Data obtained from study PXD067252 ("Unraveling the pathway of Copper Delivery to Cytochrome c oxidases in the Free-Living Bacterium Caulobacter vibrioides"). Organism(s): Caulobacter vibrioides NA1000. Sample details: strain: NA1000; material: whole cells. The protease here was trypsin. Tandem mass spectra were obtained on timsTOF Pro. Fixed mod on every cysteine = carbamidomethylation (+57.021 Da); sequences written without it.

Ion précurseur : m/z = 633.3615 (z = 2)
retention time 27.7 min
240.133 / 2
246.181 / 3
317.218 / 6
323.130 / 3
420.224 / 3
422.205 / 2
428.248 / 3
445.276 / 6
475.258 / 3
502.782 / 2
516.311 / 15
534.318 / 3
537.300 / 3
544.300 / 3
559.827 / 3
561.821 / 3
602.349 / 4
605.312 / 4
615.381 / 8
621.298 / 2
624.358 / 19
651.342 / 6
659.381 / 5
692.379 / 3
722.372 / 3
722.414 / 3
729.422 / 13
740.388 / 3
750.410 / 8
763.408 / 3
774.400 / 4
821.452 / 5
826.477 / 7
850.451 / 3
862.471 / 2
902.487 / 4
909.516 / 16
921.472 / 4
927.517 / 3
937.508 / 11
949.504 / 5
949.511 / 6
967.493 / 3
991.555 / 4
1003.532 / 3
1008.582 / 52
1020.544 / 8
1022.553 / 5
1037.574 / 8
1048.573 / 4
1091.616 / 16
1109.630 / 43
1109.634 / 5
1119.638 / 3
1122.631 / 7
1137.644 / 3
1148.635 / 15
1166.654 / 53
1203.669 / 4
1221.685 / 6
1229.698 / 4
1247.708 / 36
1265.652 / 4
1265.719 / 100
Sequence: VGTVT(-h2o)PNVAQAVK
How sure: 90%
Mods: dehydration on T5 | Elemental formula: C56H96N16O17 | Monoisotopic mass: 1264.7139 Da | Intensity explained: 70% | Bonds covered: 11 of 12 | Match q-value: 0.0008 | Protein's organism: Caulobacter vibrioides | Precursor neutral mass: 1264.708 Da
Matched peaks:
240.133 → b3-H2O
246.181 → y2
317.218 → y3
428.248 → y4-NH3
445.276 → y4
516.311 → y5
537.300 → b6
615.381 → y6
624.358 → p-H2O^2
651.342 → b7
722.414 → a8
729.422 → y7
750.410 → b8
821.452 → b9
826.477 → y8
909.516 → y9
949.511 → b10
991.555 → y10-NH3
1003.532 → b11-NH3
1008.582 → y10
1020.544 → b11
1091.616 → y11-H2O
1109.630 → y11
1148.635 → y12-H2O
1166.654 → y12
1265.719 → p